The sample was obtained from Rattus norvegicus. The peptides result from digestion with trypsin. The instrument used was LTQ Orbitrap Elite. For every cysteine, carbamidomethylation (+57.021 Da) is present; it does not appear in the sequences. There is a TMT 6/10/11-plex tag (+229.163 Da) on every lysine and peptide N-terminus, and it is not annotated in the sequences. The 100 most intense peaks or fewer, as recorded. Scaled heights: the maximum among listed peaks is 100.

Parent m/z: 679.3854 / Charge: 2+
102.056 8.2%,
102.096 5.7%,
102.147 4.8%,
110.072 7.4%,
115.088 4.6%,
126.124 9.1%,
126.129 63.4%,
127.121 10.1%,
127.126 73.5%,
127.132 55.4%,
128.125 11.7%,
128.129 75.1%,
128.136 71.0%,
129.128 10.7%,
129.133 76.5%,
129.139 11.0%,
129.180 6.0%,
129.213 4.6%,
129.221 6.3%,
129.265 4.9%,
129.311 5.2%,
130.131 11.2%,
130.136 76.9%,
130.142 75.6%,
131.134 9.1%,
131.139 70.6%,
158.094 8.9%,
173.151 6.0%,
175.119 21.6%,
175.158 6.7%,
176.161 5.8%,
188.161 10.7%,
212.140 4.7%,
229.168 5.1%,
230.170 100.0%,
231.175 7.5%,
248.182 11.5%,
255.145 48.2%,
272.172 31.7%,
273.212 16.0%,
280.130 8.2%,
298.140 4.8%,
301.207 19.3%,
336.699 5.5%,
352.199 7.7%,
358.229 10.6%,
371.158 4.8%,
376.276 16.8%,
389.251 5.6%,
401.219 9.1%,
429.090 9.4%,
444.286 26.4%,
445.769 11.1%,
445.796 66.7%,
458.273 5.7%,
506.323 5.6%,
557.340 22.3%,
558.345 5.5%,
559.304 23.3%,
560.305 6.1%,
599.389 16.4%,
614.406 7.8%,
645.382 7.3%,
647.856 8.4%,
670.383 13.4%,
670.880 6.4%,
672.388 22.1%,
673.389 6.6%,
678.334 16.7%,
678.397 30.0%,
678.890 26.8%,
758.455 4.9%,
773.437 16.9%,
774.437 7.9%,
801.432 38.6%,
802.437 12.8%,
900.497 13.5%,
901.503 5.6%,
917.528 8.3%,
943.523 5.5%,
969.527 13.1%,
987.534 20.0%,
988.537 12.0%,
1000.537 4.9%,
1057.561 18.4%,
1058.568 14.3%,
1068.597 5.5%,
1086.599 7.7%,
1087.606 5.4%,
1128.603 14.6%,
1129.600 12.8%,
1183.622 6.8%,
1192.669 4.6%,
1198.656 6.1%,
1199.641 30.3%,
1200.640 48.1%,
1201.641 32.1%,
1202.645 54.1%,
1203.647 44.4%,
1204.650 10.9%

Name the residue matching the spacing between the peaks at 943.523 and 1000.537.
Gap of 57.014 observed, consistent with residue mass 57.021 for glycine (G).

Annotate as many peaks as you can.
102.06 is imm(E), 126.12 is reporter, 126.13 is reporter, 127.12 is reporter, 127.13 is reporter, 127.13 is reporter, 128.13 is reporter, 128.13 is reporter, 128.14 is reporter, 129.13 is reporter, 129.13 is reporter, 129.14 is reporter, 130.13 is reporter, 130.14 is reporter, 130.14 is reporter, 131.13 is reporter, 131.14 is reporter, 158.09 is y1-NH3, 175.12 is y1, 230.17 is cleaved tag, 231.18 is cleaved tag iso1, 255.15 is y2-NH3, 272.17 is y2, 273.21 is a1, 301.21 is b1, 358.23 is b2, 458.27 is y4, 557.34 is y5, 558.35 is y5 iso1, 559.30 is b5, 560.31 is b5 iso1, 670.38 is prec-H2O++, 670.88 is prec-H2O++ iso1, 672.39 is b6, 673.39 is b6 iso1, 773.44 is a7, 774.44 is a7 iso1, 801.43 is b7, 802.44 is b7 iso1, 900.50 is b8, 901.50 is b8 iso1, 943.52 is y9, 969.53 is b9-H2O, 987.53 is b9, 988.54 is b9 iso1, 1000.54 is y10, 1057.56 is y11, 1058.57 is y11 iso1, 1068.60 is b10-H2O, 1086.60 is b10, 1087.61 is b10 iso1

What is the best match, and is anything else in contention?
AGGGSIEVSVPR
How sure: 0.99